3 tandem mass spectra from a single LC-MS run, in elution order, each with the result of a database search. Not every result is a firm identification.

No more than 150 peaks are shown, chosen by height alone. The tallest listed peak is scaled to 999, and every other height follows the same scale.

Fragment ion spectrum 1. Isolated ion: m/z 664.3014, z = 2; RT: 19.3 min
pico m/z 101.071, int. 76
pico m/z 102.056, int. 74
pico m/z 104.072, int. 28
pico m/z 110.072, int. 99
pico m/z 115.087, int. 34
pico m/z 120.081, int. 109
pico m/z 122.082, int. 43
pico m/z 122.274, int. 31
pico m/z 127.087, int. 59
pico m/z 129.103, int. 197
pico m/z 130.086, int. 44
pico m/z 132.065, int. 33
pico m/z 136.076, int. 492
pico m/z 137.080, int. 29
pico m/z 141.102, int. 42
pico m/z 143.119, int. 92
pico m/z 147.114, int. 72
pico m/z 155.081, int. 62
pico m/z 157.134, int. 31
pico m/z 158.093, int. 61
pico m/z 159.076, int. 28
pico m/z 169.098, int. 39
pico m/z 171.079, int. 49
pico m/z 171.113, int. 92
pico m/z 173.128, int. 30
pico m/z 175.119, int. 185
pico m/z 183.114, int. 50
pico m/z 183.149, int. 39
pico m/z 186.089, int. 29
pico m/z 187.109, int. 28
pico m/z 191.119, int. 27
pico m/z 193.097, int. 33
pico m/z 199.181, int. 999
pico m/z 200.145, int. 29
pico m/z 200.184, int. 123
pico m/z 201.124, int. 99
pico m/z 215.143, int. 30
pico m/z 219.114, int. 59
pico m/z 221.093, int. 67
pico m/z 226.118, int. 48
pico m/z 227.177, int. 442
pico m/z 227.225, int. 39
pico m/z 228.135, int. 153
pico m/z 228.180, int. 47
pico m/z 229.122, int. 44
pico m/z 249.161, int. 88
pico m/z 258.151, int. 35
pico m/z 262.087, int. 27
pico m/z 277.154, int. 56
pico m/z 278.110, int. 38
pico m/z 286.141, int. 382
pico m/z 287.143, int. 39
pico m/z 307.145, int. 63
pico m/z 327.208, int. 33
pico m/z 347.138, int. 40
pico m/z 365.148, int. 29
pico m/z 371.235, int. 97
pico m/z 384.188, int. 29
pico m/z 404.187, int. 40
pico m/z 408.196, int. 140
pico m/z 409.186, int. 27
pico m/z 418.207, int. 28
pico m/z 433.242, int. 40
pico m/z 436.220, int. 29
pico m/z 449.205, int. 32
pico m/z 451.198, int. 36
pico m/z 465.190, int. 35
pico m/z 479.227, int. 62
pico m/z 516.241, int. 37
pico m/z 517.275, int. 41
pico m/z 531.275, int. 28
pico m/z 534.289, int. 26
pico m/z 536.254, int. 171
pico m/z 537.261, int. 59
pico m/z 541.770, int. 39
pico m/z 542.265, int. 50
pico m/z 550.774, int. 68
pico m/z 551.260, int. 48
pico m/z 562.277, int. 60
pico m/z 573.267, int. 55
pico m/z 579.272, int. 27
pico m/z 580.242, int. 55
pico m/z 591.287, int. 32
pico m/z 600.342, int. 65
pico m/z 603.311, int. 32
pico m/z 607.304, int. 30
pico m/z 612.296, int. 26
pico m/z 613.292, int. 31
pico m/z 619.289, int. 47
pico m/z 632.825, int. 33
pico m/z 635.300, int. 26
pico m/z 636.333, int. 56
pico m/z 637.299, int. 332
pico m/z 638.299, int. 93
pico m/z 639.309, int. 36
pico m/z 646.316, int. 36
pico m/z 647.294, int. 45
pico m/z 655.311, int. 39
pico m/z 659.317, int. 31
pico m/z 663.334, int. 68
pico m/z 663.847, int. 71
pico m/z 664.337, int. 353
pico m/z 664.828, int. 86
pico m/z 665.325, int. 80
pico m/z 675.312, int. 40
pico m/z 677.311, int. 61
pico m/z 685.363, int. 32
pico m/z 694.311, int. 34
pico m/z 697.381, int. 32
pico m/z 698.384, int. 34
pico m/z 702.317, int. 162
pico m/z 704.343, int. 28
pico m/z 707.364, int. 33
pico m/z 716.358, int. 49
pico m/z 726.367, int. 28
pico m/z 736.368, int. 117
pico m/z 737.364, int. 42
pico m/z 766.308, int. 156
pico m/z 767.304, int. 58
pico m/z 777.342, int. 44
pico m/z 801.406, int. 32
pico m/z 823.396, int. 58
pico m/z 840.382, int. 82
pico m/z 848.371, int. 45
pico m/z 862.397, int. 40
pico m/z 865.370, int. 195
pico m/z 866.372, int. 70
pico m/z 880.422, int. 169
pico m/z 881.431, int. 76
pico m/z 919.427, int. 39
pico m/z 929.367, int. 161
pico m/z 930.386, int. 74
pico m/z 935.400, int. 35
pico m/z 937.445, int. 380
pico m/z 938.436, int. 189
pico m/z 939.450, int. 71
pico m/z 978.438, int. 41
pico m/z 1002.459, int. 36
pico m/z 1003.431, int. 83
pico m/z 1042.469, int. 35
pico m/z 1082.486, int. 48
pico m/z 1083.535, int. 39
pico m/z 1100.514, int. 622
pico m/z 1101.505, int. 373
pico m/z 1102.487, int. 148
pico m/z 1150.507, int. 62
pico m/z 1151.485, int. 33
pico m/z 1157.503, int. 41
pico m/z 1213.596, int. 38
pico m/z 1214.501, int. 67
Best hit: LGDLYE[Carbamidomethyl]EEM[Oxidation]R
Estimated confidence: favoured, 75%
Close rivals: none in contention
Fragment assignments:
immonium E: 102.06
immonium Y: 136.08
immonium Y isotope: 137.08
a_2: 143.12
y_1-17: 158.09
b_2: 171.11
y_1: 175.12
b_3: 286.14
b_3 isotope: 287.14
y_3: 451.20
y_6^2+: 465.19
y_4-64: 516.24
y_4: 580.24
y_5: 766.31
y_6-64: 865.37
y_6-64 isotope: 866.37
y_6: 929.37
y_7: 1042.47
y_9-64: 1150.51
y_9: 1214.50

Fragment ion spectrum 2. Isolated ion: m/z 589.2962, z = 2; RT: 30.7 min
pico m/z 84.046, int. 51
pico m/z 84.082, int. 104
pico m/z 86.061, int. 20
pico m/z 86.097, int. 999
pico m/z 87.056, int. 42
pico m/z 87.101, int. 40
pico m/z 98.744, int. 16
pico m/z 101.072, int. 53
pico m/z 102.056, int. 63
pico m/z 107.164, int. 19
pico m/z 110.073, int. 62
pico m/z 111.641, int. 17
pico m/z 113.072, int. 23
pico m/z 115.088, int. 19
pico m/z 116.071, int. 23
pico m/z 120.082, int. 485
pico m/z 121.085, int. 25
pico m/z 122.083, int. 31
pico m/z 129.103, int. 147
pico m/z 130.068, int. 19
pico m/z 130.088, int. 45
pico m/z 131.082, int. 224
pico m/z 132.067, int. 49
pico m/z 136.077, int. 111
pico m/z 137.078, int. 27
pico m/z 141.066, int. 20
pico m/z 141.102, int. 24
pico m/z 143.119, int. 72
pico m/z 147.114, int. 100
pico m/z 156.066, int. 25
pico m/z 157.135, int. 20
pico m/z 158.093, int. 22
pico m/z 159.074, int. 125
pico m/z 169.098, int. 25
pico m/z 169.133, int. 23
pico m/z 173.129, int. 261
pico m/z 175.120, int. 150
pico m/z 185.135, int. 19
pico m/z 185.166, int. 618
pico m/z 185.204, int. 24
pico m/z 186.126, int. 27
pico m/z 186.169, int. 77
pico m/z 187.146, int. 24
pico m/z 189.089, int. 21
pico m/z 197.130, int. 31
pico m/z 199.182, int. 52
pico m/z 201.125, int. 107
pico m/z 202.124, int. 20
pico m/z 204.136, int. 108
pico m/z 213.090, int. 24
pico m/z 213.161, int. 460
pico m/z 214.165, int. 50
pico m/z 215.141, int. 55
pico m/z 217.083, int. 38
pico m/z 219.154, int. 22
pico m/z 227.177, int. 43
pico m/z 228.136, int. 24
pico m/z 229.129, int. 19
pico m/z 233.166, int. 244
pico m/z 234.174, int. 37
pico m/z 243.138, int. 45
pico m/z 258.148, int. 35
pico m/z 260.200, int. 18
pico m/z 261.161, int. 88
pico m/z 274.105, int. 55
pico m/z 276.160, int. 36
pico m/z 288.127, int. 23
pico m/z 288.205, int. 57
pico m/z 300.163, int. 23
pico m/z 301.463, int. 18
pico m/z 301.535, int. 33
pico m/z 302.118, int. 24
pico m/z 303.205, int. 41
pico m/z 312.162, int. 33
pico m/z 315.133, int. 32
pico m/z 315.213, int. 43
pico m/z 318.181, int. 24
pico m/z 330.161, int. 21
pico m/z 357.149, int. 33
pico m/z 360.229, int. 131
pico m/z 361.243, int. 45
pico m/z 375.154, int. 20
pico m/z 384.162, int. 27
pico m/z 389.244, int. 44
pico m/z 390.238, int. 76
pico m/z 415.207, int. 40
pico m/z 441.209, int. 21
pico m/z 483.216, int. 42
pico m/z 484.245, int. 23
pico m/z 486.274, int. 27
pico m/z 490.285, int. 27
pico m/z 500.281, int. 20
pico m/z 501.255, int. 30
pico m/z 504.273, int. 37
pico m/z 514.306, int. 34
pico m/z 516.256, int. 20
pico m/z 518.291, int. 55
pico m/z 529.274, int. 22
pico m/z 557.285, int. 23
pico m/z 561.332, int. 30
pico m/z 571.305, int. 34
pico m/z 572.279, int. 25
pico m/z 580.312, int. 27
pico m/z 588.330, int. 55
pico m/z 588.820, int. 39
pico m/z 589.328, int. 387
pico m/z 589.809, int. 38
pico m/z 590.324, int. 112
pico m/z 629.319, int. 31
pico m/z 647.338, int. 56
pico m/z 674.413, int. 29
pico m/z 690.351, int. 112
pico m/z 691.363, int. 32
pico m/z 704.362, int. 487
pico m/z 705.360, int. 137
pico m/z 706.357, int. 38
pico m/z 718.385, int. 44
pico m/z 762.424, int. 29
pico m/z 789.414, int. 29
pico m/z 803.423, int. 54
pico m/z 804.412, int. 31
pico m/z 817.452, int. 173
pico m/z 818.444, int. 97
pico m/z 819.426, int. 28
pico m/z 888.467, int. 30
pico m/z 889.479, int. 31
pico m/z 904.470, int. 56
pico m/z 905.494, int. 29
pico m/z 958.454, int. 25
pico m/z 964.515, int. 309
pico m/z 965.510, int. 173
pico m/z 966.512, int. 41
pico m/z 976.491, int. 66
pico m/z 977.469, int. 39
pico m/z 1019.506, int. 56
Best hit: SADTLWDIQ[Deamidated]K
Estimated confidence: probable, 95%
Close rivals: none in contention
Fragment assignments:
immonium K-17: 84.08
immonium L/I: 86.10
immonium L/I isotope: 87.10
y_1-18: 129.10
y_1-17: 130.09
a_2: 131.08
b_2-18: 141.07
y_1: 147.11
b_2: 159.07
y_2-18: 258.15
b_3: 274.11
y_2: 276.16
b_4-18: 357.15
b_4: 375.15
y_3: 389.24
y_8-18^2+: 501.26
y_4: 504.27
y_5: 690.35
y_6: 803.42
y_7: 904.47
y_8: 1019.51

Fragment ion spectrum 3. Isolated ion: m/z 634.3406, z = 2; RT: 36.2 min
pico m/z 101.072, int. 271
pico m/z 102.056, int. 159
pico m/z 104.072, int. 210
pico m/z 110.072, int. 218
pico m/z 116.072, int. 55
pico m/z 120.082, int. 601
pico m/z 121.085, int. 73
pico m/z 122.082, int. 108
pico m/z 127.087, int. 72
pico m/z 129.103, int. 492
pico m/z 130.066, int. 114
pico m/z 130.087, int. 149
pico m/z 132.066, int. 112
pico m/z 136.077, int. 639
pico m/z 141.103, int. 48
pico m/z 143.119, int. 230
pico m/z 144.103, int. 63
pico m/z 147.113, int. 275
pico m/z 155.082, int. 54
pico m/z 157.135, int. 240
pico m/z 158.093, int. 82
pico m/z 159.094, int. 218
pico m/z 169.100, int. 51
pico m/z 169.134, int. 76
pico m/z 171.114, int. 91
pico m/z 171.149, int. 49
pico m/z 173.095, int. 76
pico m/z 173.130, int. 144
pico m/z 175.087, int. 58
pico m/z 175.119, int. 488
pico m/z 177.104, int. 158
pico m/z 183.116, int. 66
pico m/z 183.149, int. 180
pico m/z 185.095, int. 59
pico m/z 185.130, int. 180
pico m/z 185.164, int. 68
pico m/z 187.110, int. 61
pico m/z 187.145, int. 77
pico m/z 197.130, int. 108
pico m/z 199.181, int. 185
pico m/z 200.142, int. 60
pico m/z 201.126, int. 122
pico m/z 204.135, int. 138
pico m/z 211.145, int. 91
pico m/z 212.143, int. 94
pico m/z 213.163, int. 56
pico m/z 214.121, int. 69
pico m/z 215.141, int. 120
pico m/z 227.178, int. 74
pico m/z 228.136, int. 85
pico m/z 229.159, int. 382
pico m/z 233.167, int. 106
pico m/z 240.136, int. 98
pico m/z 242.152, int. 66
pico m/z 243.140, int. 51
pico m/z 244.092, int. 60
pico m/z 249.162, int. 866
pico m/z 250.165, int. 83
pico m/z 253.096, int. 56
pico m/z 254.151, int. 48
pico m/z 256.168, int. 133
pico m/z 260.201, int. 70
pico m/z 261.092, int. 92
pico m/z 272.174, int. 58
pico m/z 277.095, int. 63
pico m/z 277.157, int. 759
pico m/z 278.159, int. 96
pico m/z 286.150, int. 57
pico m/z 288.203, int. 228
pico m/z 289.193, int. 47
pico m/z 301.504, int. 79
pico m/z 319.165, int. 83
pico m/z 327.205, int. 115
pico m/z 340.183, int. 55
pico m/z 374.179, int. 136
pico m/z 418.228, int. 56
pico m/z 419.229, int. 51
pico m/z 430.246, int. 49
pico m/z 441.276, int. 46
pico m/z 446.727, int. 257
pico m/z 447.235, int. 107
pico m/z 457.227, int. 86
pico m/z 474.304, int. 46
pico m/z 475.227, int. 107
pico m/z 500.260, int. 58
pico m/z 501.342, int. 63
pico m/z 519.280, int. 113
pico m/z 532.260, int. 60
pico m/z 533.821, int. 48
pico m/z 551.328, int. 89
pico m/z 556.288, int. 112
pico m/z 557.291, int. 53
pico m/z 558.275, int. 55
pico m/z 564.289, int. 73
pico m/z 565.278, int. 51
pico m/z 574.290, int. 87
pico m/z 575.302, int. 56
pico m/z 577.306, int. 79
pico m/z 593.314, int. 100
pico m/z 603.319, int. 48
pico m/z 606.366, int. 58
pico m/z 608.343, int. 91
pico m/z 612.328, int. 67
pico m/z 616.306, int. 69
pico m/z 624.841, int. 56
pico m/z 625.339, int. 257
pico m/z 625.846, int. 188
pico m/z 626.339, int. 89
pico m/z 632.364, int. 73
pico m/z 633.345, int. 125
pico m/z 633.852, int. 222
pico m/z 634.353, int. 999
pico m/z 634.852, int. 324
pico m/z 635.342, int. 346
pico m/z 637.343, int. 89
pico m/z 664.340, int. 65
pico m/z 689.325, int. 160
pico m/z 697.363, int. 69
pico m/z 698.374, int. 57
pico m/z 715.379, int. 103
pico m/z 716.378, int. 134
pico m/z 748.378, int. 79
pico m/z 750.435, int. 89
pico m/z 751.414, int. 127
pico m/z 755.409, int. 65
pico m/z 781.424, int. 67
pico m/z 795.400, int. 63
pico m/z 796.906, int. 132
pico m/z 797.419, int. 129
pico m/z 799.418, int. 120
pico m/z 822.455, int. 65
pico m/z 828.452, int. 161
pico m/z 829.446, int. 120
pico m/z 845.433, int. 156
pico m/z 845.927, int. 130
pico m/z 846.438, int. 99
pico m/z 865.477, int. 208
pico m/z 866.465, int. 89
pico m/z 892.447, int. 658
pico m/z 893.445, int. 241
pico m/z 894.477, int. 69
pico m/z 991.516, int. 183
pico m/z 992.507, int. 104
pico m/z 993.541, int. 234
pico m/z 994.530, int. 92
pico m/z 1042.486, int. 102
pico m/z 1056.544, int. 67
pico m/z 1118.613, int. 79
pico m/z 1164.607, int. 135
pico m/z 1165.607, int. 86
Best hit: YIVPM[Dioxidation]LTVDGK
Estimated confidence: probable, 90%
Close rivals: none in contention
Fragment assignments:
y_1-18: 129.10
y_1-17: 130.09
immonium Y: 136.08
y_1: 147.11
y_2-17: 187.11
y_2: 204.14
a_2: 249.16
a_2 isotope: 250.17
b_2: 277.16
b_2 isotope: 278.16
y_3: 319.17
y_4: 418.23
y_8^2+: 446.73
int PM[Dioxidation]LT: 475.23
y_5: 519.28
int PM[Dioxidation]LTV: 574.29
y_6: 632.36
int PM[Dioxidation]LTVD: 689.33
y_7: 795.40
y_8: 892.45
y_8 isotope: 893.45
y_9: 991.52

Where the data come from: The sample derives from Homo sapiens. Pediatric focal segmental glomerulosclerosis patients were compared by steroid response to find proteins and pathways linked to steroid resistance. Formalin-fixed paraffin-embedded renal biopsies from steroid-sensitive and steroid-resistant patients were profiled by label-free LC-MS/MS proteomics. Recorded for this sample: material: kidney biopsy, formalin-fixed paraffin-embedded; clinical group: focal segmental glomerulosclerosis (children). Enzyme: trypsin. For these measurements the instrument was Q Exactive HF and fragmentation was done by HCD.